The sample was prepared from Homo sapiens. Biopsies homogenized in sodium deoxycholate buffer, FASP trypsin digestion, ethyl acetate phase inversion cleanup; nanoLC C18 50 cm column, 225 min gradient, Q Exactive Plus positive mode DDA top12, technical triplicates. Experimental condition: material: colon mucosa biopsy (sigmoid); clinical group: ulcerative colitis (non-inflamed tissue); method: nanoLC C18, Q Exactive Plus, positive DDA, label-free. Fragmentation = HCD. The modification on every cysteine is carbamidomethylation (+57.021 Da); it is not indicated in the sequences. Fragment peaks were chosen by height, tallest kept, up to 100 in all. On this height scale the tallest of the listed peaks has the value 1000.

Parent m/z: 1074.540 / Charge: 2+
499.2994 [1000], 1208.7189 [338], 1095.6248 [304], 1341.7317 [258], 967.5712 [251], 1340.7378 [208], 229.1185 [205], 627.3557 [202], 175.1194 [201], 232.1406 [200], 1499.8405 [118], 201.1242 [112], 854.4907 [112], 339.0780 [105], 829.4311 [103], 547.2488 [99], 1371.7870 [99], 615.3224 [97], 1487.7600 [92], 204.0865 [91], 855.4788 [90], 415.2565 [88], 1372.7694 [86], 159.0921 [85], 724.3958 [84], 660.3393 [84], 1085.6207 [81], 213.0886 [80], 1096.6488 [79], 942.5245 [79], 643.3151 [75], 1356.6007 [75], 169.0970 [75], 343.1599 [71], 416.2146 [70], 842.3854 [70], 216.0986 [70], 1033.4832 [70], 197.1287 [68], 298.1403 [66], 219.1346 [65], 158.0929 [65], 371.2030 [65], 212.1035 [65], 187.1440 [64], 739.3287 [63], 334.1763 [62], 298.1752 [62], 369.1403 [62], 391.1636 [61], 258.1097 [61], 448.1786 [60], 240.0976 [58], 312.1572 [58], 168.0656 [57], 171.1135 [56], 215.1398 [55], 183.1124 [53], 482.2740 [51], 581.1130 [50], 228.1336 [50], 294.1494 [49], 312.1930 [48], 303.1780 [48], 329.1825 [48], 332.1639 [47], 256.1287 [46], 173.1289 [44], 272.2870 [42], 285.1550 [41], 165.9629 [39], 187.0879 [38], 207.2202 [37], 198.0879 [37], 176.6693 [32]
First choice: FDQEEQYLQLNLQPAVGR
Posterior probability: 0.99
Elemental formula: C95H146N26O31 | Matched intensity: 40% | Backbone bonds with an ion: 11 of 17 | From protein: Cocaine esterase (CES2, O00748) | Residues: 511-528 | Neutral mass: 2147.065 Da | Order taken from the database: F1-Q3, N11-L12, P14-V16
Assignments: 175.1194 y(1), 232.1406 y(2), 499.2994 y(5), 627.3557 y(6), 854.4907 y(8), 967.5712 y(9), 1095.6248 y(10), 1208.7189 y(11), 1371.7870 y(12), 1499.8405 y(13), 391.1636 b(3), 158.0929 y(1)-NH3, 482.2740 y(5)-NH3, 228.1336 internal-AVG